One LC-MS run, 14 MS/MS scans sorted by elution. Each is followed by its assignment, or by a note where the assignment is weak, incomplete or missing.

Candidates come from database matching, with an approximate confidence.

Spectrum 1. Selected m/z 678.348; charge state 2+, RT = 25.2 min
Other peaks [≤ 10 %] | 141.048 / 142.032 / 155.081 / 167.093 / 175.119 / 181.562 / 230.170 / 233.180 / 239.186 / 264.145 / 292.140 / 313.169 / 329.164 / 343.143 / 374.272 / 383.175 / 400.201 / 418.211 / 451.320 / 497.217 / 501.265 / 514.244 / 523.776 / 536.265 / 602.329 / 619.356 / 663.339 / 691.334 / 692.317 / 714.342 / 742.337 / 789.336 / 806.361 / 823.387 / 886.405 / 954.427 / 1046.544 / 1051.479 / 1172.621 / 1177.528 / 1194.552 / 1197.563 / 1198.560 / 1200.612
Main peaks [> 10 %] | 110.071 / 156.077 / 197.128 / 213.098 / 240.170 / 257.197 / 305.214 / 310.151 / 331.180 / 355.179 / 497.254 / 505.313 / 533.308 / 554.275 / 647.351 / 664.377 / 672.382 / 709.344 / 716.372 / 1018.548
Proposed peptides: unidentified

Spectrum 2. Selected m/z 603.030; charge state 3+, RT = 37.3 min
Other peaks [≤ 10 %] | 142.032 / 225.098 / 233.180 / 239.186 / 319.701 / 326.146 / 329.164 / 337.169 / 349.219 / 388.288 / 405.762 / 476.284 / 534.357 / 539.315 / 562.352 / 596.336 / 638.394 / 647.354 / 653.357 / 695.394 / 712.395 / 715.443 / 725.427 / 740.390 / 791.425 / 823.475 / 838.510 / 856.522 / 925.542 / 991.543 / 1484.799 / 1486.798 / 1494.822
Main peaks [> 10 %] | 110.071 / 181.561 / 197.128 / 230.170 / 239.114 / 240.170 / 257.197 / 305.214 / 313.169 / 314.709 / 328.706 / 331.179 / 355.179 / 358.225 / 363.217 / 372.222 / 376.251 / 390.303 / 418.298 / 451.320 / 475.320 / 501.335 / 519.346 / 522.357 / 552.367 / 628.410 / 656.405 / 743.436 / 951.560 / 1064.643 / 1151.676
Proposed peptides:
1) (tmtpro)-ITHSLQSK(tmtpro)ER | 20%
2) (tmtpro)-IHTSLQSK(tmtpro)ER | 10%
Two adjacent residues could be the other way round.
Assignments (first sequence):
* 110.071 = imm H
* 225.098 = int HS
* 239.114 = int TH
* 305.214 = whole tag
* 319.701 = b3-18(2+)
* 326.146 = int THS
* 328.706 = b3(2+)
* 363.217 = b4-18(2+)
* 372.222 = b4(2+)
* 390.303 = a1
* 418.298 = b1
* 476.284 = y5(2+)
* 501.335 = b2-18
* 519.346 = b2
* 534.357 = int K(tmtpro)E-28
* 562.352 = int K(tmtpro)E
* 628.410 = a3
* 638.394 = b3-18
* 656.405 = b3
* 695.394 = y9(2+)
* 715.443 = a4
* 725.427 = b4-18
* 743.436 = b4
* 838.510 = b5-18
* 856.522 = b5
* 951.560 = y5
* 1064.643 = y6
* 1151.676 = y7

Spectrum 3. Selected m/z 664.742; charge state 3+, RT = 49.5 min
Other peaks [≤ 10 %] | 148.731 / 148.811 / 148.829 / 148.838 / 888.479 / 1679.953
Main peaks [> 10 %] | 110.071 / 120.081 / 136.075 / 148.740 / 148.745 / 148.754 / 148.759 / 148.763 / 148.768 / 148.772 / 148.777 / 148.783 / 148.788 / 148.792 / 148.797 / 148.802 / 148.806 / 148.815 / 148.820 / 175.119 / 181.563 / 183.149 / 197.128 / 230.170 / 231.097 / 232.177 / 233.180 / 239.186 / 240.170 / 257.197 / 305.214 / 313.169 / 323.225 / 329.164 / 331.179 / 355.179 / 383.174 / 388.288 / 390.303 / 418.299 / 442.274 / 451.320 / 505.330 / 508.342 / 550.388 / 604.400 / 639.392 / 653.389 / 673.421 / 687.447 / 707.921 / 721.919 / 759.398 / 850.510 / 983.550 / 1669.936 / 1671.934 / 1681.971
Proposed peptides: unknown

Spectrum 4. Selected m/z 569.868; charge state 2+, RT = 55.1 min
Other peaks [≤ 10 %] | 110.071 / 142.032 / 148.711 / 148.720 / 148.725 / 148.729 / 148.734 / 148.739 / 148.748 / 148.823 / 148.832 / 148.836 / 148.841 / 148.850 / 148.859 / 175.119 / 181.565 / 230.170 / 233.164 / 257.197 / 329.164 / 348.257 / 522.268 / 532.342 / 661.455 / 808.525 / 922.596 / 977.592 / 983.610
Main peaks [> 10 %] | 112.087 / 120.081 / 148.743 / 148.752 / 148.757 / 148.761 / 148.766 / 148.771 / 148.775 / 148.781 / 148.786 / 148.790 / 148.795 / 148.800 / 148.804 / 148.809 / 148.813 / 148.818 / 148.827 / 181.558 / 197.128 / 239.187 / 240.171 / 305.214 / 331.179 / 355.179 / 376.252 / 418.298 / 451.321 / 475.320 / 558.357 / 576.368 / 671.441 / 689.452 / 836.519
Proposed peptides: not identified

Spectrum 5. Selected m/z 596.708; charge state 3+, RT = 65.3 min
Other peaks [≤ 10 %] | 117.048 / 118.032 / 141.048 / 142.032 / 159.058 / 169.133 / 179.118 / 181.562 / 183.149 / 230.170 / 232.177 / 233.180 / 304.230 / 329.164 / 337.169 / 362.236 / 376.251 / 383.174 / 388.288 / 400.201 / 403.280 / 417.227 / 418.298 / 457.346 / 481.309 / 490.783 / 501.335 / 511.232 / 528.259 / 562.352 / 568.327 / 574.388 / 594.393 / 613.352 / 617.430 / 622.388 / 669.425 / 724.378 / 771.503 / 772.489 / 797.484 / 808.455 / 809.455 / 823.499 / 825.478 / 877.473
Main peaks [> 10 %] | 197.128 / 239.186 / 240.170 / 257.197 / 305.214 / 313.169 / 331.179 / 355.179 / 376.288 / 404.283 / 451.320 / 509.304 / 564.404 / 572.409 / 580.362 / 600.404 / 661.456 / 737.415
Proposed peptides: unassigned

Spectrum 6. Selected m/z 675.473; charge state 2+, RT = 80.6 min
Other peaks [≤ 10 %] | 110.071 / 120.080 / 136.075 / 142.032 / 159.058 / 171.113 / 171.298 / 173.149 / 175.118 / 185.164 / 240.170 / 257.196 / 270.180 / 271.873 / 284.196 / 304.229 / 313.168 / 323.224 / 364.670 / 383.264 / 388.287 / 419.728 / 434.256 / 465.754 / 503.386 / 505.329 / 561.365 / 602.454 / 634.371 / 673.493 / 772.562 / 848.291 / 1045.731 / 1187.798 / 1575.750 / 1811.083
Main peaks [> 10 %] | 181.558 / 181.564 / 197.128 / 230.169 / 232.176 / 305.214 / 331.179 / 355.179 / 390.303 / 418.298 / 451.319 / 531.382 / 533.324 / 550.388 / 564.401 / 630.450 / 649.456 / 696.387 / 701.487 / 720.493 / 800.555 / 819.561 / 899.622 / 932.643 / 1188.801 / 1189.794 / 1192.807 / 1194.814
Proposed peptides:
1) (tmtpro)-ILVAVVK(tmtpro) | 85%
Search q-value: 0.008 | Order not fixed by the main ion series: none
Assignments:
* 171.113 = int VA
* 270.180 = int VAV
* 284.196 = int LVA
* 305.214 = whole tag
* 383.264 = int LVAV
* 390.303 = a1
* 418.298 = b1
* 451.319 = y1
* 503.386 = a2
* 531.382 = b2
* 550.388 = y2
* 602.454 = a3
* 630.450 = b3
* 649.456 = y3
* 673.493 = a4
* 701.487 = b4
* 720.493 = y4
* 772.562 = a5
* 800.555 = b5
* 819.561 = y5
* 899.622 = b6
* 932.643 = y6

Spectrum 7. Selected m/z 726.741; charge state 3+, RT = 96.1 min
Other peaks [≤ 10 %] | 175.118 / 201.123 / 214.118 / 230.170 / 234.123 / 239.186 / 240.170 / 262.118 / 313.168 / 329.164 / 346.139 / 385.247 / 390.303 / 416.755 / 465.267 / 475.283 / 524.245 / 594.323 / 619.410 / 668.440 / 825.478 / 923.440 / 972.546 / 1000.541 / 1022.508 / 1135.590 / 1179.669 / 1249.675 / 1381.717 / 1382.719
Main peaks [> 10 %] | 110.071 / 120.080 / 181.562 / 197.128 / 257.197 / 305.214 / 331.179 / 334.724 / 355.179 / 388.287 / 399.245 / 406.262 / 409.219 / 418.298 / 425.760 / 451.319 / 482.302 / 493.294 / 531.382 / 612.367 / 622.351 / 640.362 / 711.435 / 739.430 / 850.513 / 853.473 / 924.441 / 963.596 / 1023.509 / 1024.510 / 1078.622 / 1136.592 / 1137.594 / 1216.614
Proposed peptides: unassigned

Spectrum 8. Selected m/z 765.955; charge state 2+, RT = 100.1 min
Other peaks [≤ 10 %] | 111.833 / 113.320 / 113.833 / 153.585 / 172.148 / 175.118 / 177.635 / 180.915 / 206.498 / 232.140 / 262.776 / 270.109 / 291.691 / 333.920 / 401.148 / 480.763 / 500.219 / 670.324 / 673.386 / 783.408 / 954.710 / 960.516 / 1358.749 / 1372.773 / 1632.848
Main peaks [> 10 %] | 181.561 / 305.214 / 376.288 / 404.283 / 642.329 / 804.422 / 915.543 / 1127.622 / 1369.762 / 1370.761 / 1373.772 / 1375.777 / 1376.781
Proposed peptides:
1) (tmtpro)-VPDGMVGLIIGR | 95%
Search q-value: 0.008 | Order not fixed by the main ion series: P2-D3, V6-G7
Assignments:
* 175.118 = y1
* 232.140 = y2
* 270.109 = int PDG
* 305.214 = whole tag
* 376.288 = a1
* 401.148 = int PDGM
* 404.283 = b1
* 500.219 = int PDGMV
* 673.386 = b4
* 804.422 = b5
* 915.543 = y9
* 960.516 = b7
* 1127.622 = y11

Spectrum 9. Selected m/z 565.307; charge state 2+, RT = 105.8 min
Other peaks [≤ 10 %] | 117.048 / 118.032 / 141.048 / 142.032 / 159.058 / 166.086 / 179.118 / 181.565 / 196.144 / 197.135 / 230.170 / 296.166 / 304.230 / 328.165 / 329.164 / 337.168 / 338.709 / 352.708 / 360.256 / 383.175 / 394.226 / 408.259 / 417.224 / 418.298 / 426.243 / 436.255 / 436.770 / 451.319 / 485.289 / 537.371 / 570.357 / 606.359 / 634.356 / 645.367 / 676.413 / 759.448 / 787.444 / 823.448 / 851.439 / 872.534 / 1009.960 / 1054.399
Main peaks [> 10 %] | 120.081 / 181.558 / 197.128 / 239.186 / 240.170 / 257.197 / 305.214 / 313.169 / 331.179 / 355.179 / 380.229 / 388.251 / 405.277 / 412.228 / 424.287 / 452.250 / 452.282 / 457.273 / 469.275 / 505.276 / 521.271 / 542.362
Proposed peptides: unassigned

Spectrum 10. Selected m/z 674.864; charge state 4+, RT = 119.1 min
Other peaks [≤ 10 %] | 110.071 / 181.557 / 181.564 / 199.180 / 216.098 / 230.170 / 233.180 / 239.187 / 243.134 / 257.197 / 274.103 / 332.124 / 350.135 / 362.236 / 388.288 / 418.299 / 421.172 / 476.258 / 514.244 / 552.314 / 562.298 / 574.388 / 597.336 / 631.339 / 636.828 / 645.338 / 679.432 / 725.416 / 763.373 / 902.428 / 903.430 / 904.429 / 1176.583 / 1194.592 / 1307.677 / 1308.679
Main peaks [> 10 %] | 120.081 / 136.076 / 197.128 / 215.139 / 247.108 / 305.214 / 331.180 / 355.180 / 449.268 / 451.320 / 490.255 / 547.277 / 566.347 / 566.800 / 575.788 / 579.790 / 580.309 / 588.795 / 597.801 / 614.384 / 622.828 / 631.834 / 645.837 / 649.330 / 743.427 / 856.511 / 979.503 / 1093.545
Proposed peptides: unidentified

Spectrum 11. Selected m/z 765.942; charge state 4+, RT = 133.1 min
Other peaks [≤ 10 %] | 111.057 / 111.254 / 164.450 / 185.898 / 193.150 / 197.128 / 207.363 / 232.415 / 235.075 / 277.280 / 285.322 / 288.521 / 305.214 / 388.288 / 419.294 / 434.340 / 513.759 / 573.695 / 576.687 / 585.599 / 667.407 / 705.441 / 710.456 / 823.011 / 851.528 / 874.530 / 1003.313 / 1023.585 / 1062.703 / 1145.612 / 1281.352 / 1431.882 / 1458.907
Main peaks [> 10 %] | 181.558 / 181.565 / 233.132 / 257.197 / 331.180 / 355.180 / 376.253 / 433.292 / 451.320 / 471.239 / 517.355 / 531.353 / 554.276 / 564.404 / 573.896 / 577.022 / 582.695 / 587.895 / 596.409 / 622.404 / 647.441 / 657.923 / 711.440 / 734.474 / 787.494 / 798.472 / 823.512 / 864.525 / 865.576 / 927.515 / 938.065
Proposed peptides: unknown

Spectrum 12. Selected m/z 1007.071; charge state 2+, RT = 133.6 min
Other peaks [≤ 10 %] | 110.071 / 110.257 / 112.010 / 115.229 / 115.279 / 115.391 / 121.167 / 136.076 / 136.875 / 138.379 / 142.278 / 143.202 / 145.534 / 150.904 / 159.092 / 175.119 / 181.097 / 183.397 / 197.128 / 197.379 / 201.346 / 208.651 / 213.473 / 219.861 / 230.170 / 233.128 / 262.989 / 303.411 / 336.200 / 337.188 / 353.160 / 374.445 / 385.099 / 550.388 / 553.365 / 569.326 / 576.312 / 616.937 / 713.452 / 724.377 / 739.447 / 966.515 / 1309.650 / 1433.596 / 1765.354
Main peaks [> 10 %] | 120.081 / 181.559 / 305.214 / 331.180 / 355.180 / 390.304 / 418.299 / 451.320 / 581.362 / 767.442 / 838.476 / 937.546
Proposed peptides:
1) (tmtpro)-LYWAVFSEYVK(tmtpro) | 95%
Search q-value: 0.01 | Order not fixed by the main ion series: F6-E8
Assignments:
* 120.081 = imm F
* 136.076 = imm Y
* 159.092 = imm W
* 305.214 = whole tag
* 390.304 = a1
* 418.299 = b1
* 451.320 = y1
* 550.388 = y2
* 553.365 = a2
* 581.362 = b2
* 713.452 = y3
* 739.447 = a3
* 767.442 = b3
* 838.476 = b4
* 937.546 = b5

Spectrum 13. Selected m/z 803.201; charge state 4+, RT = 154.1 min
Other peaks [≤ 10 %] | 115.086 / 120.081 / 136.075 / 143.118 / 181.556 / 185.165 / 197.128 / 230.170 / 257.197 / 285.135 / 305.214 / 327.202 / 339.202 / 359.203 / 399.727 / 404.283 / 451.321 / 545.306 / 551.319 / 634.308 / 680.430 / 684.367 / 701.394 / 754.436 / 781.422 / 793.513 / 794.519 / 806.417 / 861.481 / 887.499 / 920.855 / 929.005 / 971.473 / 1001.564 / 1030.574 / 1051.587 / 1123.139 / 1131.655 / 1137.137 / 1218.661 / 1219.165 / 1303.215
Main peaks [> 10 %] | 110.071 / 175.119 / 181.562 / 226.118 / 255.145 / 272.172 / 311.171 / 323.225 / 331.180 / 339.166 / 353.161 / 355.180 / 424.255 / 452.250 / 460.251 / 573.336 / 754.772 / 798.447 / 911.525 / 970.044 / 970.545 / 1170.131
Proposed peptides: none found

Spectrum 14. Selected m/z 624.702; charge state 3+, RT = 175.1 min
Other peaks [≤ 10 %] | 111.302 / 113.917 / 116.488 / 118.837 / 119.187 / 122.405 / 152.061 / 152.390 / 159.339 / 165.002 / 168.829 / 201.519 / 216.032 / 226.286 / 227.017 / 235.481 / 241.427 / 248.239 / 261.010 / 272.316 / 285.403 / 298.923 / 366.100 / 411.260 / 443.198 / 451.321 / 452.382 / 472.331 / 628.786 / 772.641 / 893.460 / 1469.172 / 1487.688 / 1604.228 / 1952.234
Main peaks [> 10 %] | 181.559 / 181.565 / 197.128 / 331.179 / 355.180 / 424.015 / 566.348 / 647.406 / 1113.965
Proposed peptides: unknown

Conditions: Origin (species): Homo sapiens. Recorded for this sample: strain: HEK293T; material: cell lysate; extract: DBIA-labelled cysteine peptides, streptavidin enrichment. Enzyme: trypsin. For these measurements the instrument was Orbitrap Eclipse and fragmentation was done by HCD.